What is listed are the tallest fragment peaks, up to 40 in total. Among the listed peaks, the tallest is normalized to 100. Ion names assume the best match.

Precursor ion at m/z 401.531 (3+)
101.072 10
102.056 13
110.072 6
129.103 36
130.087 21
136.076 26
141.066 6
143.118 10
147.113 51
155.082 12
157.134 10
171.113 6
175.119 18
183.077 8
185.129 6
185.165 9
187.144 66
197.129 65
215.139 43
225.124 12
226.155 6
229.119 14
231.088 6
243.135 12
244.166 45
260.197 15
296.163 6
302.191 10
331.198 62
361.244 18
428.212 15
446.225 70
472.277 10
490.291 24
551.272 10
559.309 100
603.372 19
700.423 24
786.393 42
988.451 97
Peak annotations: 102.056 (imm. E); 136.076 (imm. Y); 175.119 (y1); 187.144 (a2); 197.129 (b2-H2O); 215.139 (b2); 551.272 (y8++); 786.393 (y5); 988.451 (y7)
Candidate sequences:
1. TISDYYRER (0.95)
Molecular formula: C52H79N15O18
Monoisotopic mass: 1201.5728 Da
Explained intensity: 37%
Organism: Bacillus subtilis
Order taken from the database: S3-D4, Y5-E8

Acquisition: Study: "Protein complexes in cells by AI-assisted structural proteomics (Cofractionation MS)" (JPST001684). This one is from Bacillus subtilis subsp. subtilis str. 168. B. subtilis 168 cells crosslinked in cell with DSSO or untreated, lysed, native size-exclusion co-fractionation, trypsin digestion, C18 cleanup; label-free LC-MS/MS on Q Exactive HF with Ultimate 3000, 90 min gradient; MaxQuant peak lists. Experimental condition: strain: 168. Enzyme used for proteolysis: trypsin.